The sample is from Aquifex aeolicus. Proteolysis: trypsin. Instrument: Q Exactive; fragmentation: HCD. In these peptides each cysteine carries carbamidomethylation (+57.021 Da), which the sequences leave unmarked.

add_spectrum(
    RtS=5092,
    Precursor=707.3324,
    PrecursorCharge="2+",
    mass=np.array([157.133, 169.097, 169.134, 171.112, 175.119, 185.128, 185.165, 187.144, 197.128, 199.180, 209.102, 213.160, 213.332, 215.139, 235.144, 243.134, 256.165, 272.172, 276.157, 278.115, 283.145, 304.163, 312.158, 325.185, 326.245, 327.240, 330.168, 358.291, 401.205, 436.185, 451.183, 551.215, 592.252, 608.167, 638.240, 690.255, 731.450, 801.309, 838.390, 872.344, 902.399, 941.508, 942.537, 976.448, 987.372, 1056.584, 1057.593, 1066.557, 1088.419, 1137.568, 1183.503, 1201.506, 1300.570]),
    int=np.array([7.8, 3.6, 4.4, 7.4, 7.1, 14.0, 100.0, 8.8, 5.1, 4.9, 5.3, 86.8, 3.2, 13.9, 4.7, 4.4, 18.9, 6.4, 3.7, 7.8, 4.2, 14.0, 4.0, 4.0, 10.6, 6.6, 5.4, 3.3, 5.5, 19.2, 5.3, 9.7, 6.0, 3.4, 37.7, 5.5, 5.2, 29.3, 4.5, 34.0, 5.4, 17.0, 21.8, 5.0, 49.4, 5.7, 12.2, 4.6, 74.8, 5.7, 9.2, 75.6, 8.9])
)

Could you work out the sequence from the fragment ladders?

The uncharged mass of the precursor at m/z 707.3324 (2+) is 1412.650 Da.

From the C-terminus, the y series, with water plus one proton (19.018) as its origin:
y2 276.157: +257.139 = tentatively E + K, or R + T, order unknown
y3 436.185: +160.028 = C(+57.02)
y4 551.215: +115.030 = D
y5 638.240: +87.025 = S
y6 801.309: +163.069 = Y
y7 872.344: +71.035 = A
y8 987.372: +115.028 = D
y9 1088.419: +101.047 = T
y10 1201.506: +113.087 = L/I
y11 1300.570: +99.064 = V
MH+ exceeds the last y ion by 113.09, corresponding to L/I

b ladder, starting at 1.007 for a proton, read from the N-terminus:
b2 213.160: +212.153 = tentatively L/I + V, order unknown
b3 326.245: +113.085 = L/I

Partial sequence: LVLTDAYSDC(257.139 Da). L = Leu or Ile.

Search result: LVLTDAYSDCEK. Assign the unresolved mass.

The gap of 257.139 is EK, calculated 257.138.
Its calculated mass is 1412.649 Da, and the precursor gives 1412.650.

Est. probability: 99%
Ion assignments: {"185.165": "a2", "187.144": "internal-LT-CO", "197.128": "internal-LT-H2O", "213.160": "b2", "215.139": "internal-LT", "276.157": "y2", "312.158": "internal-LTD-H2O", "326.245": "b3", "330.168": "internal-LTD", "401.205": "internal-LTDA", "436.185": "y3", "451.183": "internal-TDAY", "551.215": "y4", "592.252": "y10-H2O++", "638.240": "y5", "801.309": "y6", "872.344": "y7", "987.372": "y8", "1088.419": "y9", "1183.503": "y10-H2O", "1201.506": "y10", "1300.570": "y11"}